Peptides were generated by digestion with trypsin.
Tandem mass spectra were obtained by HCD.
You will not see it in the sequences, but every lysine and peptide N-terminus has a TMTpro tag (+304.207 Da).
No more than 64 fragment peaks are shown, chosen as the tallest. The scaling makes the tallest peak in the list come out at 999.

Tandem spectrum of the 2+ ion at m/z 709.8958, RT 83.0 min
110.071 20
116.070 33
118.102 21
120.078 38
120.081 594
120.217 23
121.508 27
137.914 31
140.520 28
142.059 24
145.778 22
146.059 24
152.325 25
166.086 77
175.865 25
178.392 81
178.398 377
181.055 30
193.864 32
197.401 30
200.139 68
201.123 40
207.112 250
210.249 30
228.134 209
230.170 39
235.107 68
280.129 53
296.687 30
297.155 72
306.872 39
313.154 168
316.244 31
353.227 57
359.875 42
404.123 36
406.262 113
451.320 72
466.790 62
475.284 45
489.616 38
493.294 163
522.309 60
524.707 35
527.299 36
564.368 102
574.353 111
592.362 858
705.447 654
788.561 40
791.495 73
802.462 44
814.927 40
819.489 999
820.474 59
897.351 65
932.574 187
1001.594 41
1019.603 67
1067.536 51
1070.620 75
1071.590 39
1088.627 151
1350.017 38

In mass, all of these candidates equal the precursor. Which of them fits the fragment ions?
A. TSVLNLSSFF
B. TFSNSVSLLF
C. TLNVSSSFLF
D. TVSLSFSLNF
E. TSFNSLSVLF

TSVLNLSSFF, option A. The b and y ion matches total 9 for A, 2 for B, 3 for C, 5 for D and 3 for E.

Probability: 0.99
Labelled peaks: F immonium = 120.08 | y1 = 166.09 | LN-CO internal = 200.14 | LS internal = 201.12 | SF-CO internal = 207.11 | LN internal = 228.13 | SF internal = 235.11 | y2 = 313.15 | b1 = 406.26 | b2-H2O = 475.28 | b2 = 493.29 | a3 = 564.37 | b3-H2O = 574.35 | b3 = 592.36 | b4 = 705.45 | a5 = 791.50 | b5-NH3 = 802.46 | b5 = 819.49 | b6 = 932.57 | b7-H2O = 1001.59 | b7 = 1019.60 | b8-H2O = 1088.63